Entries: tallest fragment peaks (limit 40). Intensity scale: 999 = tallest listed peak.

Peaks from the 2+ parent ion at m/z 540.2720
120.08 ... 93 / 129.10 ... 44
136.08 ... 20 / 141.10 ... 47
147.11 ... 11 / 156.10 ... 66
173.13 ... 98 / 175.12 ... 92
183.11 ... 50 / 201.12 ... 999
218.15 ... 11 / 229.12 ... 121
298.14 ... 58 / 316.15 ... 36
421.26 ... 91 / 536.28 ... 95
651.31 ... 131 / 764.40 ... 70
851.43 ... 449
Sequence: DISLDDFVR
Assignment confidence: 0.99
Molecular formula: C47H74N12O17; Precursor error: -0.0 ppm; Explained intensity: 87%; Cleavages seen: 6 of 8; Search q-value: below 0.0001; Protein: Carboxypeptidase 1 (ypwA, P50848); Organism: Bacillus subtilis; Order taken from the database: D1-I2, F7-V8
Assignments: [(120.08, "immonium F"), (175.12, "y1"), (201.12, "a2"), (229.12, "b2"), (298.14, "b3-H2O"), (316.15, "b3"), (421.26, "y3"), (536.28, "y4"), (651.31, "y5"), (764.40, "y6"), (851.43, "y7")]

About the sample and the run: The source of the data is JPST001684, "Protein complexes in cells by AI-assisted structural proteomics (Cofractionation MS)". Sampled organism(s): Bacillus subtilis subsp. subtilis str. 168. The sample: strain: 168. Proteolysis was carried out with trypsin. The mass spectrometer used for acquisition was Q Exactive.